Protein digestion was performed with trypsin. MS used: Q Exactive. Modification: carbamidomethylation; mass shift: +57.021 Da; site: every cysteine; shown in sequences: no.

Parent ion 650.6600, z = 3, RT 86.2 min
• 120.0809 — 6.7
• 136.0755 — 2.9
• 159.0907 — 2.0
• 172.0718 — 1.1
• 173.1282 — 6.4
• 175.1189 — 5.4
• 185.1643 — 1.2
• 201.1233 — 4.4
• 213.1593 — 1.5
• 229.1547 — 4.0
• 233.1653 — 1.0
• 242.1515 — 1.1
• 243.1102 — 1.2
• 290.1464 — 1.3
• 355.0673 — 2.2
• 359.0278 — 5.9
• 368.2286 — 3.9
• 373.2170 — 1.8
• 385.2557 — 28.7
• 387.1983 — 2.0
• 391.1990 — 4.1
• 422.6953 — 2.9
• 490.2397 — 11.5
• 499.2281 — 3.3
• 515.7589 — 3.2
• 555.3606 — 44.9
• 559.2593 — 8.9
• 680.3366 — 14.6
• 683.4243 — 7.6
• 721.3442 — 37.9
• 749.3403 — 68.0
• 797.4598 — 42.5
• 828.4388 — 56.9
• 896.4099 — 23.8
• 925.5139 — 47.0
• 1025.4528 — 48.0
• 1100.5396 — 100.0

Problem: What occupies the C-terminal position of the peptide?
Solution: Arginine, written R.

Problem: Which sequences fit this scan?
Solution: RDAFCVFEQNQGLPLR 0.99

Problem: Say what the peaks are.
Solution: 120.08 (imm. F) | 175.12 (y1+) | 243.11 (internal-QN) | 368.23 (y3-NH3+) | 385.26 (y3+) | 490.24 (b4+) | 555.36 (y5+) | 683.42 (y6+) | 721.34 (a6+) | 749.34 (b6+) | 797.46 (y7+) | 896.41 (b7+) | 925.51 (y8+) | 1025.45 (b8+)

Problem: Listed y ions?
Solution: y1, y3, y5, y6, y7 and y8.

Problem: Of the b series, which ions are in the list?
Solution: b4, b6, b7 and b8.

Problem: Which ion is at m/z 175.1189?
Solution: What appears at m/z 175.1189 is y1+, namely the last residue (R), charge 1+.

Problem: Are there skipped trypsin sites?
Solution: 1, namely after R1.